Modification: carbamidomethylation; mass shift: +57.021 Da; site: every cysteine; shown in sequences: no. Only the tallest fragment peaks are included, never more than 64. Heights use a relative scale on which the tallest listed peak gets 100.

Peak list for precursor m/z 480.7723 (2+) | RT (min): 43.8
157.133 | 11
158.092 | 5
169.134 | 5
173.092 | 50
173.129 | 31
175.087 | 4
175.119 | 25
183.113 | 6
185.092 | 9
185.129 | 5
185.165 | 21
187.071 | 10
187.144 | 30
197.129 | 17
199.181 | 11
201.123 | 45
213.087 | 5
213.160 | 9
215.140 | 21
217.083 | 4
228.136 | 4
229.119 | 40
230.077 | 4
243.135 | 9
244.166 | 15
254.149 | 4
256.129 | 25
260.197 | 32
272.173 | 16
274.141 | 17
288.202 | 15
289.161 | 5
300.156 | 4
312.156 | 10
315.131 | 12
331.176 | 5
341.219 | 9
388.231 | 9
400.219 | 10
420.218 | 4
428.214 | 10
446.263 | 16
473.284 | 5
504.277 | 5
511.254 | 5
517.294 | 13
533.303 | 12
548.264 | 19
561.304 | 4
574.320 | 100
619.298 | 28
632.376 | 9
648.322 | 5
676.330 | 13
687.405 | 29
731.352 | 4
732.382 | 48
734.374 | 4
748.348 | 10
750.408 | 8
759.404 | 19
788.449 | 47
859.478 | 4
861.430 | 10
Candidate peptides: {"TATLGAGELK": "secure, 99%"}
Modified residues: none; Formula: C41H73N11O15; Monoisotopic mass: 959.5288 Da; Mass error: +1.3 ppm; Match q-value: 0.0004; Protein: 60S ribosomal protein L18a (RL18a, B8BZG7); Measured neutral mass: 959.530 Da; Order not shown by the fragments: G7-E8, L9-K10
Peak annotations: {"574.320": "y6", "173.092": "b2", "788.449": "y8", "260.197": "y2", "687.405": "y7", "256.129": "b3-H2O", "274.141": "b3", "446.263": "y4", "517.294": "y5", "315.131": "internal-GAGE", "859.478": "y9", "300.156": "internal-GEL"}
Looks chimeric with: VELACVGGR/2 at m/z 480.75, with y1 175.119, b2 229.119, y3 289.161, y4 388.231, y5 548.264, y6 619.298, y7 732.382, y8 861.430

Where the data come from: Sample conditions: organism: Thalassiosira pseudonana; strain: CCMP1335; material: whole cells; treatment: cobalt added (no zinc); time: log phase; medium: EDTA-buffered trace metal seawater medium. The sample was digested using trypsin. Run on Q Exactive.